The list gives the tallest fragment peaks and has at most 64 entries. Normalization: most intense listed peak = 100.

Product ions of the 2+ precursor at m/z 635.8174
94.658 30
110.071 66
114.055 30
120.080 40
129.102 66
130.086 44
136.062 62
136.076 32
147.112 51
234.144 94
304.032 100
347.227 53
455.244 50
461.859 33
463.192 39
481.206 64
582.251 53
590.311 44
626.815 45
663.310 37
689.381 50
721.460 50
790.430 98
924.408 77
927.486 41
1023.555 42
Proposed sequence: (+42.01)-AETHTVGADLSK, 99%
Mods: acetylation on the N-terminus
Elemental formula: C53H87N15O21
Error: +0.1 ppm
Bonds covered: 8 of 11
Labelled peaks:
147.112: y1
234.144: y2
347.227: y3
590.311: y6
689.381: y7
790.430: y8
927.486: y9
114.055: b1
481.206: b4
582.251: b5
924.408: b9
129.102: y1-H2O
130.086: y1-NH3
455.244: y9-H2O^2
463.192: b4-H2O
663.310: b6-H2O
626.815: p-H2O^2
110.071: imm. H

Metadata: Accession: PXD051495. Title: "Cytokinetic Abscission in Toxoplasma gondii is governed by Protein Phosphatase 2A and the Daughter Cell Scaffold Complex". The origin of the sample is Toxoplasma gondii. The protease used was trypsin. Acquisition instrument: Q Exactive HF.